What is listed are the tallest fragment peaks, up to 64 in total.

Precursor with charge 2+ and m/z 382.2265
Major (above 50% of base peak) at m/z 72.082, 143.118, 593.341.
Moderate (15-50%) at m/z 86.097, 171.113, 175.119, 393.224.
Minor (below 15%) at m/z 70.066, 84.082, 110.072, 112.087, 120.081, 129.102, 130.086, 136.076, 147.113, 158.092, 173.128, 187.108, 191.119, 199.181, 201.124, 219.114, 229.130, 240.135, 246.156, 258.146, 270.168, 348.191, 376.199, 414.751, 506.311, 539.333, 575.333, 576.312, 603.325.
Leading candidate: AVSIFAR
Posterior probability: 0.99
Modified residues: none; Chemical formula: C35H58N10O9; Monoisotopic mass: 762.4388 Da; Error: -0.5 ppm; Intensity explained: 91%; Bond coverage: 5 of 6; Protein's organism: Frankia alni; Measured neutral mass: 762.438 Da
Ion assignments: 175.119 [y1]; 246.156 [y2]; 393.224 [y3]; 506.311 [y4]; 593.341 [y5]; 171.113 [b2]; 258.146 [b3]; 158.092 [y1-NH3]; 229.130 [y2-NH3]; 376.199 [y3-NH3]; 575.333 [y5-H2O]; 576.312 [y5-NH3]; 240.135 [b3-H2O]; 143.118 [a2]; 173.128 [internal SI-CO]; 187.108 [internal VS]; 191.119 [internal FA-CO]; 201.124 [internal SI]; 219.114 [internal FA]; 348.191 [internal SIF]; 72.082 [imm(V)]; 86.097 [imm(L/I)]; 112.087 [imm(R-NH3)]; 120.081 [imm(F)]

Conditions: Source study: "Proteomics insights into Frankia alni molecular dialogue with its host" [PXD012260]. The biological source of the sample is Frankia alni ACN14a. Peptides were generated by digestion with trypsin. Instrument | Q Exactive.